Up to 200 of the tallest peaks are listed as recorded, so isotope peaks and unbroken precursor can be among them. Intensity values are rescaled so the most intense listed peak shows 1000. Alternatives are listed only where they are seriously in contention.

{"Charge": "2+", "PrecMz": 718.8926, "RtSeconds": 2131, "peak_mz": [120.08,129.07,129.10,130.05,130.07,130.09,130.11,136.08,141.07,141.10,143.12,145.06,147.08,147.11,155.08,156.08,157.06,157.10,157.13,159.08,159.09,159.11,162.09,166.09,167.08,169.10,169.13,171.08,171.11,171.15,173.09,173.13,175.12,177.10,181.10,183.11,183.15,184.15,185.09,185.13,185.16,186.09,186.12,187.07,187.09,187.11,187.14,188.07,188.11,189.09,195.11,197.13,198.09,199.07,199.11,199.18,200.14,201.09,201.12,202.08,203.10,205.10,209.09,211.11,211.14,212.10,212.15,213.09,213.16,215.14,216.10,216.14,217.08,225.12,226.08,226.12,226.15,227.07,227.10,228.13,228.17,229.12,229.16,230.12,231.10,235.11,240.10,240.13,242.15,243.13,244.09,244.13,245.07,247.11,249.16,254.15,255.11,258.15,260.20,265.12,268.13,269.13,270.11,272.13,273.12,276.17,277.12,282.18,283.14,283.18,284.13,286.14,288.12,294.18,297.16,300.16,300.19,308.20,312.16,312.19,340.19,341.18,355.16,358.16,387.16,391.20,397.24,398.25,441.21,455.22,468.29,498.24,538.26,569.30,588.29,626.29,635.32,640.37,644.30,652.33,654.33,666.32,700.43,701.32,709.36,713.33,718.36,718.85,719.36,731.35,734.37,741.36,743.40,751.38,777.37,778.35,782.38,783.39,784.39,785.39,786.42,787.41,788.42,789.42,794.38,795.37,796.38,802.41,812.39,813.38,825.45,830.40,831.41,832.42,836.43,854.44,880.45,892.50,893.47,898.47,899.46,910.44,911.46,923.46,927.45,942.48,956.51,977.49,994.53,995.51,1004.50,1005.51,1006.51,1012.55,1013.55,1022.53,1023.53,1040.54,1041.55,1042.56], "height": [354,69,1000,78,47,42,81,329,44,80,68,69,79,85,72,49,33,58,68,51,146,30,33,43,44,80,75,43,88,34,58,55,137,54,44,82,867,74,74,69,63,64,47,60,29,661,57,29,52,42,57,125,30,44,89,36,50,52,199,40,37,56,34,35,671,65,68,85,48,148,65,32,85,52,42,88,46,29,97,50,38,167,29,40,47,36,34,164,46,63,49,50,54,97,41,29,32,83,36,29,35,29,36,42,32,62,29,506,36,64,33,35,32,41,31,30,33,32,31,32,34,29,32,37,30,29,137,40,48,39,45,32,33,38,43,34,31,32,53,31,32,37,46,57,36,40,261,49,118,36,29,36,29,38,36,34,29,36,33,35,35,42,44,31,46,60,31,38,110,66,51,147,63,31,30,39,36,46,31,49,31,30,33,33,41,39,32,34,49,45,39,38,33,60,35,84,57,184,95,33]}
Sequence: EKSNGQSVPIPIAP
P(correct): 85%
Other candidates: none found
Formula: C63H105N17O21
Share of listed intensity explained: 21%
Backbone bonds with an ion: 7 of 13
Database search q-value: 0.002
Protein match: Ribosomal protein L24 (AA0117_g412, A0A177DU06)
Precursor neutral mass: 1435.771 Da
Stretches of unproven order: E1-K2, S3-Q6, S7-V8, A13-P14
Marked peaks: y2 +AP (187.11), y3 +I (300.19), y4 +P (397.24), b2 +EK (258.15), b6 (644.30), b8 +SV (830.40), b9 +P (927.45), b10 +I (1040.54), b11++ +P (569.30), y2-H2O (169.10), y3-H2O (282.18), b2-H2O (240.13), b4-H2O (441.21), b6-H2O (626.29), b7-H2O (713.33), b8-H2O (812.39), b9-H2O++ (455.22), b10-H2O (1022.53), a8 (802.41), a9 (899.46), a10 (1012.55), y2 isotope (188.11), y3-H2O isotope (283.18), y4 isotope (398.25), b8-H2O isotope (813.38), b8 isotope (831.41), a10 isotope (1013.55), b10-H2O isotope (1023.53), b10 isotope (1041.55)

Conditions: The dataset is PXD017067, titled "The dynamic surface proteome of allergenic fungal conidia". The study profiles surface-exposed and secreted proteins of allergenic fungal conidia by trypsin shaving, comparing the Aspergillus fumigatus surface proteome across growth temperatures and germination stages, and extends the comparison to Alternaria alternata, Penicillium rubens and Cladosporium herbarum. Sample conditions: organism: Alternaria alternata; material: resting conidia. Enzyme used for proteolysis: trypsin. Acquisition instrument: Q Exactive.